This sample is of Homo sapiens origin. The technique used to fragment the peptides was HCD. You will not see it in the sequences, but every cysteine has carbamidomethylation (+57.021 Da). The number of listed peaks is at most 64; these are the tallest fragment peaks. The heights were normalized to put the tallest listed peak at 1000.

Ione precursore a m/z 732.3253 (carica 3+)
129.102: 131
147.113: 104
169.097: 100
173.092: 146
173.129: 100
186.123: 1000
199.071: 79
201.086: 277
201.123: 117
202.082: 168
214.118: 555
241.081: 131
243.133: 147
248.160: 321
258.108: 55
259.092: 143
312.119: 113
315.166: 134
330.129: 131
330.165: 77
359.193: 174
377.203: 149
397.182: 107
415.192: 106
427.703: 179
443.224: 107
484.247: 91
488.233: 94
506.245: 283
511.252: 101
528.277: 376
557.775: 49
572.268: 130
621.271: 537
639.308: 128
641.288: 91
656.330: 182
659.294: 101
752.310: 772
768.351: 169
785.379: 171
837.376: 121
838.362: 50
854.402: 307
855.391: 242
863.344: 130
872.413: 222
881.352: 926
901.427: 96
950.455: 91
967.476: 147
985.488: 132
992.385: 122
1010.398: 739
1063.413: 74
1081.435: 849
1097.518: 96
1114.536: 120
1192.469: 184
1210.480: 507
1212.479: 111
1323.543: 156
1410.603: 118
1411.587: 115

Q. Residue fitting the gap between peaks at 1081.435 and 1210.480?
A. The gap amounts to 129.045; the matching residue is glutamate (E) at residue mass 129.043.

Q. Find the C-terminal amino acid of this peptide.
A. The residue is lysine (K).

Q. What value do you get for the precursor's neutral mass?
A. 2193.954 Da. Working: subtract the proton mass 1.00728 from the m/z, then multiply by 3.

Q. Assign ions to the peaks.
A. 147.113 is y1, 248.160 is y2, 377.203 is y3, 506.245 is y4, 621.271 is y5, 752.310 is y6, 881.352 is y7, 1010.398 is y8, 1081.435 is y9, 1210.480 is y10, 1410.603 is y12, 214.118 is b2, 415.192 is b4, 528.277 is b5, 656.330 is b6, 785.379 is b7, 872.413 is b8, 985.488 is b9, 1114.536 is b10, 129.102 is y1-H2O, 359.193 is y3-H2O, 488.233 is y4-H2O, 863.344 is y7-H2O, 992.385 is y8-H2O, 1063.413 is y9-H2O, 1192.469 is y10-H2O, 397.182 is b4-H2O, 511.252 is b5-NH3, 639.308 is b6-NH3, 768.351 is b7-NH3, 854.402 is b8-H2O, 855.391 is b8-NH3, 967.476 is b9-H2O, 1097.518 is b10-NH3, 186.123 is a2, 173.092 is internal-EA-CO, 173.129 is internal-SL-CO, 201.086 is internal-EA, 201.123 is internal-SL, 202.082 is internal-SN, 241.081 is internal-EE-H2O, 243.133 is internal-LE, 258.108 is internal-QE, 259.092 is internal-EE, 312.119 is internal-EAE-H2O, 315.166 is internal-SNL, 330.129 is internal-EAE, 330.165 is internal-ESL, 443.224 is internal-SNLQ

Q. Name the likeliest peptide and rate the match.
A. NVSNLQESLEAEEMDEETK
Conf.: confident
Alternatives: none